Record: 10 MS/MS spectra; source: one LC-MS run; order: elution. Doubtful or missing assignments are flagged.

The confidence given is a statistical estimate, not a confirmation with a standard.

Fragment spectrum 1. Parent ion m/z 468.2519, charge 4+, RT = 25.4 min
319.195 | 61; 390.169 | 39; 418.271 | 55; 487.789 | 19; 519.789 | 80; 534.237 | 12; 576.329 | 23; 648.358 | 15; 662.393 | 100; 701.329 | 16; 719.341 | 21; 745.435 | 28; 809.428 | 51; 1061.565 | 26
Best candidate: GKPYEGSITKM[+15.9949]PFVATK [strong]
Modified residues: oxidation on M11 | Calculated monoisotopic mass: 1868.9706 Da
Annotation:
319.195: y3
390.169: internal-PYE
418.271: y4
487.789: y9-CH4SO²⁺
519.789: y9²⁺
576.329: y10²⁺
648.358: y12²⁺
662.393: y6
701.329: b7-H2O
719.341: b7
809.428: y7
1061.565: b10

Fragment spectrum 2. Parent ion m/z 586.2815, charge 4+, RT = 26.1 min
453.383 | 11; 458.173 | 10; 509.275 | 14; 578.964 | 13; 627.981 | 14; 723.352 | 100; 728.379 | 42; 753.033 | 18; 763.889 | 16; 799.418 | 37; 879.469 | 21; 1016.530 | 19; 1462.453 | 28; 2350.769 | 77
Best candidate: SSGDNFHAAPNIDHSQDFVRK [strong]
Modified residues: none | Calculated monoisotopic mass: 2341.0836 Da
Annotation:
578.964: y15³⁺
627.981: y16³⁺
723.352: y19³⁺
728.379: y12²⁺
763.889: y13²⁺
799.418: y14²⁺
879.469: y7
1016.530: y8

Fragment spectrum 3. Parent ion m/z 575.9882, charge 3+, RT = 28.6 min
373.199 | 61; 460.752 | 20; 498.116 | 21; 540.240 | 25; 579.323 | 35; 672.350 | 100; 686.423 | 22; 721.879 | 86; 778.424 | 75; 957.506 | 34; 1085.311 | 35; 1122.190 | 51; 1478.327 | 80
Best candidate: AVLVGESIVKQNDPEK [strong]
Modified residues: none | Calculated monoisotopic mass: 1724.9309 Da
Annotation:
579.323: y10²⁺
672.350: y12²⁺
721.879: y13²⁺
778.424: y14²⁺
957.506: y8

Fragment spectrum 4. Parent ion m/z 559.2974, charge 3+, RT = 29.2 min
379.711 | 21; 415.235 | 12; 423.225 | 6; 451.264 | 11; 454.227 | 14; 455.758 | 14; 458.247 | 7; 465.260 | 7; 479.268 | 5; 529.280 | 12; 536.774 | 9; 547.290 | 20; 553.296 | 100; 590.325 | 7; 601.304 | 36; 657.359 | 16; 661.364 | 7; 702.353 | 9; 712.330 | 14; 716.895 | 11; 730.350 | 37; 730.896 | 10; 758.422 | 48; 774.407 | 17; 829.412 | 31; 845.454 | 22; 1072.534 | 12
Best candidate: QSFLKDKVEFGYSK [very strong]
Modified residues: none | Calculated monoisotopic mass: 1674.8617 Da
Annotation:
415.235: b7-H2O²⁺
454.227: y4
458.247: b4-H2O
465.260: b8-NH3²⁺
529.280: b9-H2O²⁺
536.774: y9²⁺
553.296: parent-H2O³⁺
601.304: y5
657.359: y11²⁺
702.353: b6-NH3
712.330: y6-H2O
730.350: y6
730.896: y12²⁺
774.407: y13²⁺
829.412: y7
1072.534: y9

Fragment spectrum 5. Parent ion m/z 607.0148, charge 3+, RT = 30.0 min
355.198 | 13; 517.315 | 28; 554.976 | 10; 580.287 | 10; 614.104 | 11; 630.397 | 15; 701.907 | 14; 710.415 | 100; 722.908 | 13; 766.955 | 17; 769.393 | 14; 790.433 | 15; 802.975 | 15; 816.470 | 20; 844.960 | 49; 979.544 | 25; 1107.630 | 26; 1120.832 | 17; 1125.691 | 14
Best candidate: TNALPSKKYWISVGVR [weak]; alternatively TNAIPSKKYWISVGVR [weak]
Leucine and isoleucine cannot be told apart here.
Annotation, assuming the first:
517.315: y5
630.397: y6
701.907: y12-NH3²⁺
710.415: y12²⁺
766.955: y13²⁺
790.433: internal-PSKKYW
816.470: y7
979.544: y8
1107.630: y9

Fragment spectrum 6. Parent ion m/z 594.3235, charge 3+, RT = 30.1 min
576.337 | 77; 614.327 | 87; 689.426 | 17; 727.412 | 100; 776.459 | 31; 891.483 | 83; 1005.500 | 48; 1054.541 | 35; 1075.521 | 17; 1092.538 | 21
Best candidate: TVRQELYDSLVSKDK [strong]
Modified residues: none | Calculated monoisotopic mass: 1779.9367 Da
Annotation:
576.337: y5
614.327: b5
689.426: y6
727.412: b6
776.459: y7
891.483: y8
1005.500: b8
1054.541: y9
1075.521: b9-NH3
1092.538: b9

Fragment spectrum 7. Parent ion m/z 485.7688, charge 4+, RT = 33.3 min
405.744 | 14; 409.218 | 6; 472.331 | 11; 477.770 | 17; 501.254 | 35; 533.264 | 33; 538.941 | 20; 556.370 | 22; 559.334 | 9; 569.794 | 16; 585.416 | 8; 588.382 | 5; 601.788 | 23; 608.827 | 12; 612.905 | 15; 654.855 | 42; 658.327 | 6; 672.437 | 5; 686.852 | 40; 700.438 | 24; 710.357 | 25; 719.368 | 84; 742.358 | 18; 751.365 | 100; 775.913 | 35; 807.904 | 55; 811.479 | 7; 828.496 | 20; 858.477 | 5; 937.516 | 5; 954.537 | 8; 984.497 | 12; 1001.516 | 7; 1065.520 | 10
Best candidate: ILVIEGLHPM[+15.9949]FDERVR [strong]
Modified residues: oxidation on M10 | Calculated monoisotopic mass: 1939.0350 Da
Annotation:
501.254: y12³⁺
533.264: y8²⁺
538.941: y13³⁺
559.334: y4
569.794: y9-CH4SO²⁺
601.788: y9²⁺
658.327: y10²⁺
686.852: y11²⁺
719.368: y12-CH4SO²⁺
742.358: y12-H2O²⁺
751.365: y12²⁺
775.913: y13-CH4SO²⁺
807.904: y13²⁺
1001.516: y8-CH4SO
1065.520: y8

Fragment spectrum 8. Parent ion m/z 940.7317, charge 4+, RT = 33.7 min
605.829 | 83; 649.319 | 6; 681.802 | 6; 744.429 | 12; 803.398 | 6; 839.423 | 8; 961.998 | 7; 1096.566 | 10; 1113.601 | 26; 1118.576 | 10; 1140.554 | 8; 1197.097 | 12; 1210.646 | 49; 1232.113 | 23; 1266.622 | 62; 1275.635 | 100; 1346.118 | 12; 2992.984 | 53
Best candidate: VKGYPIWHDPNRVDPFLNENASPPNASPSIVNSK [weak]
Annotation:
605.829: y12²⁺
744.429: y7
839.423: b14²⁺
1096.566: b9
1113.601: y11
1140.554: y22-NH3²⁺
1210.646: y12
1232.113: b21²⁺
1266.622: b22-H2O²⁺
1275.635: b22²⁺

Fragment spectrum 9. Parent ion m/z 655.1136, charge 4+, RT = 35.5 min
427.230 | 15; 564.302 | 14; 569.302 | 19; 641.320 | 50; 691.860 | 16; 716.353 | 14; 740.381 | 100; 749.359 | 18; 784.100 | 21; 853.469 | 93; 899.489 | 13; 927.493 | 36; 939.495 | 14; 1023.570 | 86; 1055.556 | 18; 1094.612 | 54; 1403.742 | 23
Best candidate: GVLTGEDARIAIQAGAAGIIVSNHGAR [weak]
Annotation:
427.230: y8²⁺
641.320: y6
740.381: y7
853.469: y8
1023.570: y10
1094.612: y11
1403.742: y15-H2O

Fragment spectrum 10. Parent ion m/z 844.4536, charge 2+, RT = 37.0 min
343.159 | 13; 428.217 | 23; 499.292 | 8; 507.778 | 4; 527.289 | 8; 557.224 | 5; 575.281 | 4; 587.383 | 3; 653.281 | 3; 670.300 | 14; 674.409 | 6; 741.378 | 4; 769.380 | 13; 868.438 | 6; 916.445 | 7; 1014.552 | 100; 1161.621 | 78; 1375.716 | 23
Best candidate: AIQDVFPNESELVVK [strong]
Modified residues: none | Calculated monoisotopic mass: 1686.8829 Da
Annotation:
428.217: b4
499.292: a5
507.778: y9²⁺
527.289: b5
557.224: internal-PNESE
587.383: y5
674.409: y6
868.438: b8-NH3
1014.552: y9
1161.621: y10
1375.716: y12

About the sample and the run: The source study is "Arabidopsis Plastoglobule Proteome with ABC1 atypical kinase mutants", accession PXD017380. Sample source (organism): Arabidopsis thaliana. Conditions of this sample: strain: Col-0; time: 2.5 weeks growth; medium: soil, 16 hour photoperiod. Proteins were proteolysed with trypsin. Data were collected on Q Exactive.